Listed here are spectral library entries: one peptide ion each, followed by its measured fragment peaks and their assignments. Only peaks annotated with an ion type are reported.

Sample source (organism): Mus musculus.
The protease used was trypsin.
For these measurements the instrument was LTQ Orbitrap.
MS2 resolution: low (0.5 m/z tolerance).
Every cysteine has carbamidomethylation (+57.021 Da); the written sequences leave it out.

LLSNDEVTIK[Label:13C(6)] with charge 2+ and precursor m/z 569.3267
199.21 8 a2
227.26 11 b2
367.41 4 y3
466.35 4 y4
560.33 97 precursor-H2O²⁺
595.45 5 y5
710.42 4 y6
754.37 3 b7-NH3
771.39 3 b7
824.50 6 y7
893.51 8 y8-H2O
911.58 100 y8
967.48 3 b9-H2O
985.56 3 b9
1024.63 2 y9
ID confidence: 99%

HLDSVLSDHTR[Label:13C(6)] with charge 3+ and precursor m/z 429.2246
210.23 21 y3²⁺
223.20 12 a2
251.22 22 b2
267.72 9 y4²⁺ or b5-H2O²⁺
282.22 13 y2
311.19 35 y5²⁺
366.30 10 b3
367.74 48 y6²⁺
417.09 63 y7²⁺
419.16 52 y3
453.31 17 b4
460.66 22 y8²⁺
502.83 9 b9²⁺
516.43 8 y4-H2O
518.37 51 y9²⁺
534.16 93 y4
552.24 71 b5
574.93 38 y10²⁺
621.27 100 y5
665.39 31 b6
734.24 31 y6
867.41 10 b8
ID confidence: 99%